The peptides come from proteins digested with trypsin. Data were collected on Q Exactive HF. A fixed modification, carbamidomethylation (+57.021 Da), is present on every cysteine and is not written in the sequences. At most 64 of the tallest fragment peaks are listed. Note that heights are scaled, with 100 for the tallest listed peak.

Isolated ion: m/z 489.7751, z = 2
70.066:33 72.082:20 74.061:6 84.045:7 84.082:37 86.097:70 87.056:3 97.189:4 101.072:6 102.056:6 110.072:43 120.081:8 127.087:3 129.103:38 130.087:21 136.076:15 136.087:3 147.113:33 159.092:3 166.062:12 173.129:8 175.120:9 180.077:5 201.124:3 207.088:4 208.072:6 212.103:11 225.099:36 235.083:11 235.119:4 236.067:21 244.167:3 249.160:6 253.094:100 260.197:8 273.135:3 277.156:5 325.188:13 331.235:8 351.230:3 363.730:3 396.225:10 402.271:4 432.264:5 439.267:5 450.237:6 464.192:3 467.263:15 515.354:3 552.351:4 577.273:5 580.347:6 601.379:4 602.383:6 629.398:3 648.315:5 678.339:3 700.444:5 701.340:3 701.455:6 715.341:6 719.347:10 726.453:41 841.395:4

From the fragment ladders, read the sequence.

From precursor m/z 489.7751 and charge 2+, the neutral mass comes to 977.536 Da.

The y-ion series, read from the C-terminus, with a start of 19.018 (water plus a proton):
y1 147.113: +128.095 = K
y2 260.197: +113.084 = L/I
y3 331.235: +71.038 = A
y4 402.271: +71.036 = A
y5 515.354: +113.083 = L/I
y6 629.398: +114.044 = N
y7 726.453: +97.055 = P
Between the last y ion and the whole peptide (MH+): 252.09 = a gap that could be D + H

b fragments, read from the N-terminus, starting with one proton (1.007):
b2 253.094: +252.087 = a gap that could be D + H
b4 464.192: +211.098 = a gap that could be N + P
b5 577.273: +113.081 = L/I
b6 648.315: +71.042 = A
b7 719.347: +71.032 = A
Interval from the last b ion to the full peptide (MH+ less H2O): 241.19 = a gap that could be K + L/I

Partial sequence: <252.087>PNLAALK. L = Leu or Ile.

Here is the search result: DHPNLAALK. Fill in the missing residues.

Gap 252.087 -> DH (252.086)
Calculated mass 977.529 Da; observed 977.536 Da.

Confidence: high
Peak annotations: y1 (147.113) | y2 (260.197) | y3 (331.235) | y4 (402.271) | y5 (515.354) | y6 (629.398) | y7 (726.453) | y7 2+ (363.730) | y8 2+ (432.264) | b2 (253.094) | b4 (464.192) | b5 (577.273) | b6 (648.315) | b7 (719.347) | y1-H2O (129.103) | y1-NH3 (130.087) | b2-H2O (235.083) | b7-H2O (701.340) | a2 (225.099) | PN internal (212.103) | HP internal (235.119) | PNL internal (325.188) | PNLA internal (396.225) | PNLAA internal (467.263) | PNLAAL internal (580.347) | P immonium (70.066) | K-NH3 immonium (84.082) | L/I immonium (86.097) | N immonium (87.056) | H immonium (110.072)